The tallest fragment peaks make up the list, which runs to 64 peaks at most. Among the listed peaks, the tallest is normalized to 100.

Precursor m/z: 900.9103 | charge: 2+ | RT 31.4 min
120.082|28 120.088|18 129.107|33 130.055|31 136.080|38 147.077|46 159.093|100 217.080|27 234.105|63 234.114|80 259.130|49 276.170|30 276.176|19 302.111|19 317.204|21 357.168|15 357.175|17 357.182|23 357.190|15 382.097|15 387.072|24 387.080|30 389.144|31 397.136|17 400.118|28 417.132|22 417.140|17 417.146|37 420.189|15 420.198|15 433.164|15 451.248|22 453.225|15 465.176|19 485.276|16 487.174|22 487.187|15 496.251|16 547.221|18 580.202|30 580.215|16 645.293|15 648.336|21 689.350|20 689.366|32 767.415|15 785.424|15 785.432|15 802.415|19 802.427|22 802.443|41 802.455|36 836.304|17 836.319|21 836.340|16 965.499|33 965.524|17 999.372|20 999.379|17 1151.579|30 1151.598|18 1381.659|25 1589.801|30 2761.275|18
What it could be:
  AVFKNEIYWDDWSQ: 99%
Chemical formula: C85H113N19O25
Monoisotopic mass: 1799.8155 Da
Error: -5.2 ppm
Matched intensity: 37%
Protein: Sortilin-related receptor (SORL1, Q92673)
Precursor neutral mass: 1799.806 Da
Peak identities: {"F immonium": 120.082, "y1": 147.077, "W immonium": 159.093, "y2-NH3": 217.080, "y2": 234.105, "NEI internal": 357.175, "DWS internal": 389.144, "WDD internal": 417.140, "y3": 420.189, "YWD internal": 465.176, "YWDD internal": 580.202, "b6": 689.366, "b7-NH3": 785.424, "b7": 802.443, "y6": 836.319, "b8": 965.499, "y7": 999.379, "b9": 1151.579, "b11": 1381.659}

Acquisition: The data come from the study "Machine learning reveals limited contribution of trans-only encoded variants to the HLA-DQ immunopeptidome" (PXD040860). Taxonomy: Homo sapiens. Sample preparation did not include digestion with a protease. Instrument used: TripleTOF 5600.